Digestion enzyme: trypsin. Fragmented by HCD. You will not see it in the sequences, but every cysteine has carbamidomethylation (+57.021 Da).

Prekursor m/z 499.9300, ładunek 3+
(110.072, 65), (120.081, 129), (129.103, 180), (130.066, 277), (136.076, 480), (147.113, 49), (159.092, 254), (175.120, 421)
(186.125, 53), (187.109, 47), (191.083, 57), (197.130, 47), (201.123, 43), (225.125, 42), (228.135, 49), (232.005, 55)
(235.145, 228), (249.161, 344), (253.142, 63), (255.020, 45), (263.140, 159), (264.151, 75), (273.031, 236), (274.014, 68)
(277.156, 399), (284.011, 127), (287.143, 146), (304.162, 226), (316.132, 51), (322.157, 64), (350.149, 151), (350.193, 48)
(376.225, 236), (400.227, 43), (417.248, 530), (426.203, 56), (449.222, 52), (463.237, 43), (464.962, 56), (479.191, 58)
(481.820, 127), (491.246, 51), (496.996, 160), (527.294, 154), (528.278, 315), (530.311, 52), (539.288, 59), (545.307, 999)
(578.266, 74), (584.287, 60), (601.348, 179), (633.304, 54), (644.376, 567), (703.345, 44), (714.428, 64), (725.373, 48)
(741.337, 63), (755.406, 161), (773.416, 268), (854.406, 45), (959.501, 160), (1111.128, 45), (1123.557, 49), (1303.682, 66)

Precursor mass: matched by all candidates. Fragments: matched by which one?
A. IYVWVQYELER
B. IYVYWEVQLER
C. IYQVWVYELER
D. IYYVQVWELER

IYVYWEVQLER (B).

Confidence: 99%
Labelled peaks:
y1	175.120
y2	304.162
y3	417.248
y4	545.307
y5	644.376
y6	773.416
y7	959.501
b2	277.156
b3	376.225
b4	539.288
b5	725.373
b6	854.406
y4-H2O	527.294
y4-NH3	528.278
y4-H2O 2+	264.151
y6-H2O	755.406
a2	249.161
int(VQ)	228.135
int(YV-CO)	235.145
int(YV)	263.140
int(WE)	316.132
int(YW-CO)	322.157
int(YW)	350.149
int(YVY)	426.203
int(VYW)	449.222
int(VYWE)	578.266
Imm-Y	136.076
Imm-W	159.092